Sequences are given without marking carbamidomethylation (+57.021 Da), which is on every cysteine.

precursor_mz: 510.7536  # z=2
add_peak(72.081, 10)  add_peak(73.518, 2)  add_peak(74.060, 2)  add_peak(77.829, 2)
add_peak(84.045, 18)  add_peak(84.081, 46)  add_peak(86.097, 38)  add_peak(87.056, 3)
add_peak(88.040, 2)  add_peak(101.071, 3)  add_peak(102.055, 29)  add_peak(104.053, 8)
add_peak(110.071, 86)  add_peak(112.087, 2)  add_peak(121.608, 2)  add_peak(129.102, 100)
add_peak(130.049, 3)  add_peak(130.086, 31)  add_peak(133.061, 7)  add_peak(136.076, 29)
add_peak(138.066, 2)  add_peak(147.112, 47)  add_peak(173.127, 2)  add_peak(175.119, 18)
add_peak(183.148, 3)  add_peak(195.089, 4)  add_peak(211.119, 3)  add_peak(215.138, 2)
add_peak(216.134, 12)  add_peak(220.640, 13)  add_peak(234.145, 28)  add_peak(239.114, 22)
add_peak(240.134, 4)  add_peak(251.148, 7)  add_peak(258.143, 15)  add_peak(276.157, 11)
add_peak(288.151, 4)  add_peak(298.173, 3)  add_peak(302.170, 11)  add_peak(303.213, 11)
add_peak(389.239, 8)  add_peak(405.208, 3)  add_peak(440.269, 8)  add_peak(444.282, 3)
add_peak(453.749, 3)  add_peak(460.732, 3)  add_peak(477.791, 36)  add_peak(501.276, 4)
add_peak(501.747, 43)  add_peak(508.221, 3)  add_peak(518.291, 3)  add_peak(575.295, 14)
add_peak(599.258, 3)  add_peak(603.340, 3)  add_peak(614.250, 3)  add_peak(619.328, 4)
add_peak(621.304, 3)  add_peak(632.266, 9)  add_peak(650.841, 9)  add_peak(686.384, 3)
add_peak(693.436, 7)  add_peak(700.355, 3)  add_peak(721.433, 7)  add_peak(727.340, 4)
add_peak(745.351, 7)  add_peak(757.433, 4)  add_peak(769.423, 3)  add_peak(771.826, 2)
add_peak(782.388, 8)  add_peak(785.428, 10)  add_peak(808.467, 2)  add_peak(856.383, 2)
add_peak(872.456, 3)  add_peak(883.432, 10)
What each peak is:
mz,ion
129.102,y1-H2O
110.071,imm H
147.112,y1
84.081,imm K-NH3
501.747,precursor-H2O^2
86.097,imm L/I
130.086,y1-NH3
102.055,imm E
136.076,imm Y
239.114,b2
84.045,imm E-H2O
258.143,y2-H2O
276.157,y2
883.432,y7
632.266,b5
389.239,y3
782.388,y6
745.351,b6
727.340,b6-H2O
619.328,y5
211.119,a2
614.250,b5-H2O
856.383,b7-H2O
74.060,imm T
Potential peptides:
- HTYTEIEK (very high)
Elemental formula: C45H69N11O16
Calculated mass: 1019.4924 Da
Precursor error: +0.3 ppm
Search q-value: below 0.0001
From protein: Exportin-4 (A0A7M7J0V0)
Protein positions: 1014-1021
Taxon: Nasonia vitripennis

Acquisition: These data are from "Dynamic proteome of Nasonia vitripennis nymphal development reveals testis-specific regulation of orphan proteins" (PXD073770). In terms of species, the sample is from Nasonia vitripennis. The enzyme used for digestion was trypsin. What were the spectra measured on? Q Exactive HF.